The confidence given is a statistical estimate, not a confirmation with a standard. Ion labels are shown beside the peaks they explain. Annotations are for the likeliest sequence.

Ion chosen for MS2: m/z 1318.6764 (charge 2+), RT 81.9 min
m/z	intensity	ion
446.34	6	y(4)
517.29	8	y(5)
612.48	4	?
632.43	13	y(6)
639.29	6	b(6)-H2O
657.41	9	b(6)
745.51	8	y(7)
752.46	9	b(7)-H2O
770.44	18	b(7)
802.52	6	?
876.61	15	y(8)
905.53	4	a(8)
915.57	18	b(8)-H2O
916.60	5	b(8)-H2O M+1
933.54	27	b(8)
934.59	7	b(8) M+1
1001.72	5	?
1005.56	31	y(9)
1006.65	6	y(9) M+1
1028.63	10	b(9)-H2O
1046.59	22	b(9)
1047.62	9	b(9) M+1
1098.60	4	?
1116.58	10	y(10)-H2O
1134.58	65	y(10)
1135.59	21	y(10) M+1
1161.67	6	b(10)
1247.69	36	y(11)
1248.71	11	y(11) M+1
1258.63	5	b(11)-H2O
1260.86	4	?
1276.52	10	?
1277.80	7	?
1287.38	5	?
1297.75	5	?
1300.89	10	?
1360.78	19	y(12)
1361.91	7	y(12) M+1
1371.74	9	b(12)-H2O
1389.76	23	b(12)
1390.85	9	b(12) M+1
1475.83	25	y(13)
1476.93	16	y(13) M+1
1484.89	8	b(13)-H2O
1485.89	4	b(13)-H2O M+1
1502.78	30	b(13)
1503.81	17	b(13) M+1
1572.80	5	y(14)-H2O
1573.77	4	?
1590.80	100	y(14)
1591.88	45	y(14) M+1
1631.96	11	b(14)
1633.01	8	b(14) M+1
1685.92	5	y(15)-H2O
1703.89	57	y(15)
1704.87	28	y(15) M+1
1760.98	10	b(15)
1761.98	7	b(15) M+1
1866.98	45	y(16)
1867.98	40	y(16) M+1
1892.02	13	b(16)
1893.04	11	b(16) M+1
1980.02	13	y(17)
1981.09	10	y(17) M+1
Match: ATELELLYIDDLIEEMLDALEGK
Estimated probability: 90%
Chemical formula: C117H190N24O42S
Precursor mass error: +7.3 ppm
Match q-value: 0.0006
Protein: UDP-2-acetamido-2,6-beta-L-arabino-hexul-4-ose reductase (SAMN02745229_03785, A0A1M6ETB6)
Residues: 181-203

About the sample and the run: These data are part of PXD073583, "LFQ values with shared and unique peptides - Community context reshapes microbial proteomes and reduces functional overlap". The sample: medium: YCFA medium. Digestion enzyme: trypsin. Dissociation method: CID. Expect fragment mass errors of up to 0.5 m/z.